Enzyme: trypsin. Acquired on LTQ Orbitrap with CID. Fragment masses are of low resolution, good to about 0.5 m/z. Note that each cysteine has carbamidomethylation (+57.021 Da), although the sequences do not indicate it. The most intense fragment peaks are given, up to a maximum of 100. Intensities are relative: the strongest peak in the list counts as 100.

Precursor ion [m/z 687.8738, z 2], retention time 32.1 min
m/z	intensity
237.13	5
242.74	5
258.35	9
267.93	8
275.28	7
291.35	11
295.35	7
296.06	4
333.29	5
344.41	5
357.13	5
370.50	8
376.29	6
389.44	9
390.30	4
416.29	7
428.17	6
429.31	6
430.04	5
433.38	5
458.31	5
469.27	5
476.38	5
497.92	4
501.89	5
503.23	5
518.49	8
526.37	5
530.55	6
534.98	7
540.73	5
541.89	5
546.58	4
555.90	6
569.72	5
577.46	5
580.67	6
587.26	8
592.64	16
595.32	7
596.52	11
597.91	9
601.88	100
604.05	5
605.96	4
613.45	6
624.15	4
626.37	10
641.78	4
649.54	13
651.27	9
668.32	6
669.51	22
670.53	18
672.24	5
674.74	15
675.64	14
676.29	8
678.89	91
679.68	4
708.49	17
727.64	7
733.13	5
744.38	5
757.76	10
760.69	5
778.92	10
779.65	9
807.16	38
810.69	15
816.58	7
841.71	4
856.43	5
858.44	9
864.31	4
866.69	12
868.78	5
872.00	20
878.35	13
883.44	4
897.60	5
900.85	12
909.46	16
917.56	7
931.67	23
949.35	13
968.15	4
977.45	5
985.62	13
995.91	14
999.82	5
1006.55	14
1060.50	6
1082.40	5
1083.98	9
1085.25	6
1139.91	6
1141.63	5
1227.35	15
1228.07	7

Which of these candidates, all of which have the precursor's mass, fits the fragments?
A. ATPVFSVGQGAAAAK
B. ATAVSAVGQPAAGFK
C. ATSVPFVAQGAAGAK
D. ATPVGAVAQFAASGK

Answer: D, ATPVGAVAQFAASGK. Ion matches (b and y): 3 for A, 2 for B, 2 for C and 11 for D.

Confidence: confident
What each peak is: y3 (291.35), y5-NH3 (416.29), y5 (433.38), a6 (469.27), b7 (596.52), y13++ (601.88), parent-H2O++ (678.89), y7 (708.49), y8 (779.65), y9 (878.35), y10 (949.35), y11 (1006.55)